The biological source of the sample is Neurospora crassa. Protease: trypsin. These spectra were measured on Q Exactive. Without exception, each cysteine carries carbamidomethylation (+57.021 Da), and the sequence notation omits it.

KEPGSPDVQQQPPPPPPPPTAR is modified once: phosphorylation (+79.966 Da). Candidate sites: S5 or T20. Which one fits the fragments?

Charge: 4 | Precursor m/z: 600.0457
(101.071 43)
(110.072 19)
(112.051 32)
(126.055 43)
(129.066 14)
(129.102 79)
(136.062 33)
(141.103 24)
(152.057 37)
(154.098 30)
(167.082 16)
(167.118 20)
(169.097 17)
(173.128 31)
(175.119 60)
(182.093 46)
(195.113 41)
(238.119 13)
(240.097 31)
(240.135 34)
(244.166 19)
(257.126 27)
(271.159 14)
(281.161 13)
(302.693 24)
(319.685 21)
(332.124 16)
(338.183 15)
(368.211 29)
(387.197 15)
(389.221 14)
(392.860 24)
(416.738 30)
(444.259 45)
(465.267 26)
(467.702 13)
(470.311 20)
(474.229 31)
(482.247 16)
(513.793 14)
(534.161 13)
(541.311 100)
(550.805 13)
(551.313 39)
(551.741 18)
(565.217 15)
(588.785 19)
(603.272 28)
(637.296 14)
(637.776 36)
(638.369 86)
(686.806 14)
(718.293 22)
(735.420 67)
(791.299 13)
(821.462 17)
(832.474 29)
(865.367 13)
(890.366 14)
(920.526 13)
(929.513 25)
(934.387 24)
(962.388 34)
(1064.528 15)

Judged by y5 at 541.311, y6 at 638.369 and y7 at 735.420, the fit is to S5 and not to T20. Assigned site S5: KEPGS[Phospho]PDVQQQPPPPPPPPTAR.

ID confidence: 99%
Annotated peaks: 101.071 = imm. Q; 169.097 = b3-H2O^2; 175.119 = y1; 240.135 = b2-H2O; 271.159 = y5^2; 319.685 = y6^2; 368.211 = y7^2; 389.221 = PPPP internal; 416.738 = y8^2; 444.259 = y4; 465.267 = y9^2; 513.793 = y10^2; 534.161 = PGS[Phospho]PD internal; 541.311 = y5; 588.785 = b11-H3PO4^2; 637.776 = b11^2; 638.369 = y6; 735.420 = y7; 791.299 = b7; 832.474 = y8; 890.366 = b8; 929.513 = y9